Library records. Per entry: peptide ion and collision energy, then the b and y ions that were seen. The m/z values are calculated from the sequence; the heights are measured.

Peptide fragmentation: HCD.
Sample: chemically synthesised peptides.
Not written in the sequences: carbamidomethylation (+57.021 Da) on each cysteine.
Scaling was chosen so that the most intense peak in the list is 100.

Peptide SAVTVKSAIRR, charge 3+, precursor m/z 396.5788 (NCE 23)
(159.076) 21 = b2; (175.119) 2 = y1; (258.145) 6 = b3
(301.690) 1 = y5^2+; (331.220) 1 = y2; (359.193) 2 = b4
(365.738) 7 = y6^2+; (415.272) 16 = y7^2+; (458.261) 1 = b5
(465.796) 99 = y8^2+; (507.309) 2 = b10^2+; (515.330) 100 = y9^2+
(515.341) 100 = y4; (550.849) 9 = y10^2+; (586.356) 1 = b6
(602.373) 1 = y5; (730.468) 1 = y6

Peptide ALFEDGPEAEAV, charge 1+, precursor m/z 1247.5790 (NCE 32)
(185.128) 39 = b2; (189.123) 23 = y2; (332.197) 46 = b3
(615.298) 100 = y6; (859.383) 40 = b8; (930.420) 39 = b9

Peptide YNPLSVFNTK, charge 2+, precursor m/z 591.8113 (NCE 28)
(147.113) 1 = y1; (248.160) 1 = y2; (278.114) 36 = b2
(362.203) 3 = y3; (375.166) 2 = b3; (404.732) 1 = y7^2+
(453.258) 100 = y8^2+; (488.250) 1 = b4; (509.272) 9 = y4
(510.280) 5 = y9^2+; (575.282) 1 = b5; (608.340) 7 = y5
(695.372) 34 = y6; (808.456) 11 = y7; (905.509) 88 = y8
(1019.552) 2 = y9

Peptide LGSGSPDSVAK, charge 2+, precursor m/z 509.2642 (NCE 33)
(147.113) 29 = y1; (171.113) 63 = b2; (218.150) 13 = y2
(258.145) 15 = b3; (308.669) 18 = y6^2+; (315.166) 5 = b4
(317.218) 4 = y3; (352.185) 8 = y7^2+; (402.198) 4 = b5
(404.250) 19 = y4; (424.211) 5 = y9^2+; (616.330) 95 = y6
(703.362) 21 = y7; (760.384) 37 = y8; (847.416) 74 = y9
(904.437) 100 = y10

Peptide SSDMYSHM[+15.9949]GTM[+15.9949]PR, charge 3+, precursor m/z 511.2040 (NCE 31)
(175.071) 52 = b2; (175.119) 19 = y1; (272.172) 23 = y2
(290.098) 42 = b3; (419.207) 5 = y3; (431.189) 45 = y7^2+
(474.705) 44 = y8^2+; (556.237) 67 = y9^2+; (577.276) 33 = y5
(621.757) 59 = y10^2+; (679.270) 100 = y11^2+; (722.786) 40 = y12^2+
(724.312) 26 = y6; (861.371) 9 = y7; (948.403) 5 = y8

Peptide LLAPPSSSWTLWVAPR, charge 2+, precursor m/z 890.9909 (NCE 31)
(175.119) 2 = y1; (227.175) 11 = b2; (272.172) 4 = y2
(298.213) 2 = b3; (343.209) 7 = y3; (395.265) 1 = b4
(442.277) 4 = y4; (628.357) 7 = y5; (693.862) 9 = y12^2+
(741.441) 4 = y6; (742.388) 100 = y13^2+; (753.414) 1 = b8
(777.907) 1 = y14^2+; (842.488) 7 = y7; (1028.568) 6 = y8
(1115.600) 6 = y9; (1202.632) 5 = y10; (1289.664) 8 = y11
(1386.716) 22 = y12; (1483.769) 10 = y13; (1554.806) 2 = y14

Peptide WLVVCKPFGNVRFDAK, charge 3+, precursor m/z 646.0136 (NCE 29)
(147.113) 32 = y1; (218.150) 32 = y2; (300.171) 42 = b2
(399.239) 15 = b3; (575.804) 16 = y10^2+; (636.346) 23 = y5
(639.851) 12 = y11^2+; (719.867) 31 = y12^2+; (769.401) 52 = y13^2+
(818.935) 100 = y14^2+; (859.945) 31 = b14^2+; (875.477) 27 = y15^2+
(906.479) 4 = y8; (1053.548) 6 = y9; (1150.600) 53 = y10

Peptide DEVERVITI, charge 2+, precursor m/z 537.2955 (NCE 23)
(132.102) 21 = y1; (233.150) 83 = y2; (245.077) 37 = b2
(315.148) 1 = b5^2+; (344.145) 8 = b3; (346.234) 3 = y3
(364.682) 8 = b6^2+; (415.261) 6 = y7^2+; (421.224) 6 = b7^2+
(445.302) 1 = y4; (471.748) 27 = b8^2+; (473.188) 1 = b4
(601.403) 6 = y5; (629.289) 5 = b5; (728.357) 24 = b6
(730.446) 25 = y6; (829.514) 40 = y7; (841.441) 100 = b7
(942.489) 36 = b8

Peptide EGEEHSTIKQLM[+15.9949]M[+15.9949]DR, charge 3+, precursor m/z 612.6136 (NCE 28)
(175.119) 42 = y1; (187.071) 7 = b2; (290.146) 8 = y2
(316.114) 16 = b3; (413.183) 20 = y6^2+; (437.181) 9 = y3
(445.157) 6 = b4; (477.231) 41 = y7^2+; (506.241) 7 = b9^2+
(533.773) 14 = y8^2+; (570.270) 48 = b10^2+; (582.215) 16 = b5
(584.217) 27 = y4; (584.297) 19 = y9^2+; (626.812) 8 = b11^2+
(627.813) 100 = y10^2+; (696.342) 83 = y11^2+; (697.301) 57 = y5
(700.330) 19 = b12^2+; (760.863) 39 = y12^2+; (770.295) 9 = b7
(825.359) 66 = y6; (831.361) 8 = b14^2+; (853.895) 17 = y14^2+
(883.379) 35 = b8; (953.454) 6 = y7; (1011.474) 21 = b9

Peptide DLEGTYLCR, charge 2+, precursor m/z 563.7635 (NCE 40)
(175.119) 40 = y1; (229.118) 41 = b2; (306.152) 2 = y4^2+
(335.150) 34 = y2; (358.161) 2 = b3; (448.234) 36 = y3
(611.297) 42 = y4; (712.345) 20 = y5; (769.366) 100 = y6
(898.409) 59 = y7

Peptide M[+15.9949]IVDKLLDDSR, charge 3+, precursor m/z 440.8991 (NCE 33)
(175.119) 11 = y1; (261.127) 6 = b2; (262.151) 100 = y2
(303.148) 2 = y5^2+; (358.704) 1 = b6^2+; (360.195) 5 = b3
(377.178) 27 = y3; (423.738) 11 = y7^2+; (475.222) 1 = b4
(481.251) 12 = y8^2+; (492.205) 55 = y4; (530.785) 11 = y9^2+
(587.327) 2 = y10^2+; (603.317) 2 = b5; (605.289) 65 = y5
(716.401) 2 = b6; (718.373) 29 = y6; (846.468) 4 = y7
(961.495) 5 = y8; (1060.563) 1 = y9